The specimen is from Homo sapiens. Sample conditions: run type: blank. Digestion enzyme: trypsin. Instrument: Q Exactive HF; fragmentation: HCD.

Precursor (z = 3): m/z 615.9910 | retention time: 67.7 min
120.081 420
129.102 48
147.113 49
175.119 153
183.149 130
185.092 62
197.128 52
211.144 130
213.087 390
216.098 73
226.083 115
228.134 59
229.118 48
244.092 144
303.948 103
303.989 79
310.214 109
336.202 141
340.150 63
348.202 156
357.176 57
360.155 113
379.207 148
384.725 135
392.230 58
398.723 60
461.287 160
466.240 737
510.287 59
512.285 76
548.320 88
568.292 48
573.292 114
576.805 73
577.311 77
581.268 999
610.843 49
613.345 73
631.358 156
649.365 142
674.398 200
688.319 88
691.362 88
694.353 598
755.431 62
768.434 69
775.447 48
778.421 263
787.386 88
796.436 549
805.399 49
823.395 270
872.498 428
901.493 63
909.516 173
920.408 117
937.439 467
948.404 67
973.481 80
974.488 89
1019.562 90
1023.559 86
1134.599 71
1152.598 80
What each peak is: 175.119 [y1 +R] | 379.207 [y3 +GF] | 466.240 [y4 +S] | 581.268 [y5 +D] | 694.353 [y6 +L] | 823.395 [y7 +E] | 937.439 [y8 +N] | 211.144 [b2 +PL] | 348.202 [b3 +H] | 461.287 [b4 +I] | 548.320 [b5 +S] | 649.365 [b6 +T] | 796.436 [b7 +F] | 398.723 [b7++] | 909.516 [b8 +I] | 1023.559 [b9 +N] | 512.285 [b9++] | 1152.598 [b10 +E] | 576.805 [b10++] | 920.408 [y8-NH3] | 631.358 [b6-H2O] | 778.421 [b7-H2O] | 1134.599 [b10-H2O] | 568.292 [b10-NH3++] | 183.149 [a2] | 216.098 [internal NE-CO] | 226.083 [internal NE-H2O] | 228.134 [internal IN] | 229.118 [internal LD] | 244.092 [internal NE] | 357.176 [internal INE] | 120.081 [imm. F] | 577.311 [b10++ isotope]
Possible peptides:
* PLHISTFINELDSGFR (near certain, 99%)
Calculated mass: 1844.9421 Da; Mass error: +4.9 ppm; Explained intensity: 68%; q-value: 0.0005; Neutral mass: 1844.951 Da; Residues the ladder does not order: P1-L2, G14-F15